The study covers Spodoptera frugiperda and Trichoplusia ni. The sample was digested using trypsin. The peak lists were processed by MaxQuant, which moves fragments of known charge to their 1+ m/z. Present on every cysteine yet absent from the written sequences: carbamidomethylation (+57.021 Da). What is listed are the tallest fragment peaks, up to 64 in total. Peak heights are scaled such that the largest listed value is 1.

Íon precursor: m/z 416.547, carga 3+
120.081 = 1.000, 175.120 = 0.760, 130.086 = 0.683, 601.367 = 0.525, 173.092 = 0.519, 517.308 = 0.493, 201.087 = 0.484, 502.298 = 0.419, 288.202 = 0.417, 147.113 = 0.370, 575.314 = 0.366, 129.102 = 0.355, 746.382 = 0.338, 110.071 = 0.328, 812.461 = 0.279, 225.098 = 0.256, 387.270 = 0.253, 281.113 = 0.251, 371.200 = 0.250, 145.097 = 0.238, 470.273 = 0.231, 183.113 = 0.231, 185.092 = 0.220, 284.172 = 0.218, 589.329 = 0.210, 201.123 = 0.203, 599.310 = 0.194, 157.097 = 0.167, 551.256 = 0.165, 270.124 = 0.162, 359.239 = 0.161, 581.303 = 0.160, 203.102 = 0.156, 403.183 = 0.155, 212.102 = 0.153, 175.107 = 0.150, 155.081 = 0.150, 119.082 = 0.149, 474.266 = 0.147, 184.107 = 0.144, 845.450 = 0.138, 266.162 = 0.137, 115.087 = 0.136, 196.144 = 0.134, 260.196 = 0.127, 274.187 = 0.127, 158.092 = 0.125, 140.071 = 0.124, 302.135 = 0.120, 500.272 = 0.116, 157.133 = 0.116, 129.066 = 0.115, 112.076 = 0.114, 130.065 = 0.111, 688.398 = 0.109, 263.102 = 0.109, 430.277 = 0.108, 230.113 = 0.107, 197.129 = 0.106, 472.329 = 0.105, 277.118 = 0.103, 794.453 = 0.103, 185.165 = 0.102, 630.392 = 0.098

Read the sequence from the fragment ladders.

Precursor m/z 416.547, charge 3+, neutral mass 1246.619 Da.

y series (read from the C-terminus; start 19.018, water plus a proton):
y1 147.113: +128.095 = K
y2 284.172: +137.059 = H
y3 371.200: +87.028 = S
y4 470.273: +99.073 = V
y5 599.310: +129.037 = E
y6 746.382: +147.072 = F
y7 845.450: +99.068 = V
What is left from the last y ion to MH+: 402.18 = a stretch that the mass alone does not identify

b ions, from the N-terminus, starting at a proton (1.007):
b2 203.102: +202.095 = a mass that would fit A + M, or T + T
b4 403.183: +200.081 = a mass that would fit A + E

Reading, N- to C-terminus: [202.095 Da][200.081 Da]VFEVSHK (unresolved stretches are given as masses).

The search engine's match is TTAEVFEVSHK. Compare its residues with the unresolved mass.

202.095 Da is TT, whose residues add up to 202.095.
200.081 Da is AE, whose residues add up to 200.080.
The whole peptide comes to 1246.619 Da, against 1246.619 measured.

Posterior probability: 99%
Ions assigned:
mz,ion
110.07,imm. H
120.08,imm. F
129.10,y1-H2O
130.09,y1-NH3
147.11,y1
175.11,a2
185.09,b2-H2O
203.10,b2
266.16,y2-H2O
284.17,y2
302.14,internal TAE
371.20,y3
403.18,b4
470.27,y4
551.26,b10²⁺
581.30,y5-H2O
599.31,y5
746.38,y6
845.45,y7